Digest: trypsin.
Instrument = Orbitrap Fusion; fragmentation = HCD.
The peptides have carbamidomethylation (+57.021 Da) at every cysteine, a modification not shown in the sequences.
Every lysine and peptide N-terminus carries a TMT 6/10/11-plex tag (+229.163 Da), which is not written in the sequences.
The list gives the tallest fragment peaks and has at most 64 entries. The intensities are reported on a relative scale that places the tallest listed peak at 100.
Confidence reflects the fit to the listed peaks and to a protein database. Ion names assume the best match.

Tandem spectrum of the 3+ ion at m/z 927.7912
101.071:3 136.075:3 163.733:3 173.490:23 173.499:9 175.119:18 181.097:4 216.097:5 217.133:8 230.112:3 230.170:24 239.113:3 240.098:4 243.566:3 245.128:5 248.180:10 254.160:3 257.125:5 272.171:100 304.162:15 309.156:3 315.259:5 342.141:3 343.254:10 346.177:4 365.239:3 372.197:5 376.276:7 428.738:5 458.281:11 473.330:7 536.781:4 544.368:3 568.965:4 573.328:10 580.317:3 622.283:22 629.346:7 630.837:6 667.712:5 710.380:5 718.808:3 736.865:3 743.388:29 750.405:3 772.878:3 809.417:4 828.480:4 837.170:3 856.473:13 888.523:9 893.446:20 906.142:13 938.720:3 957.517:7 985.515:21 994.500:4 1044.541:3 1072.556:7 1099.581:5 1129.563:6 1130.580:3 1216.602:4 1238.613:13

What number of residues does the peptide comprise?
It has 24 residues.

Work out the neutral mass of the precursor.
By the relation M = (m/z − 1.00728) × 3, M is 2780.352 Da.

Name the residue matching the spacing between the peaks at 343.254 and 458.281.
The interval measures 115.027 and matches aspartate (D), residue mass 115.027.

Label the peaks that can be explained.
175.119 y1, 272.171 y2, 893.446 y8, 994.500 y9, 1238.613 y11, 343.254 b1, 458.281 b2, 629.346 b4, 743.388 b5, 856.473 b6, 985.515 b7, 1072.556 b8, 1129.563 b9, 1216.602 b10, 254.160 y2-H2O, 315.259 a1, 828.480 a6, 957.517 a7, 216.097 internal-SQ, 217.133 internal-PF-CO, 245.128 internal-PF, 257.125 internal-QQ, 309.156 internal-PPN, 346.177 internal-PFT, 622.283 internal-PPNTPD, 101.071 immonium Q, 230.170 intact tag

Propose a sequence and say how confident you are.
LDGNNLESGSQQAPFTPPNTPDPR
Est. probability: 0.99

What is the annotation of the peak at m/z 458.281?
For m/z 458.281, the assignment is b2: the first 2 residues (LD), charge 1+.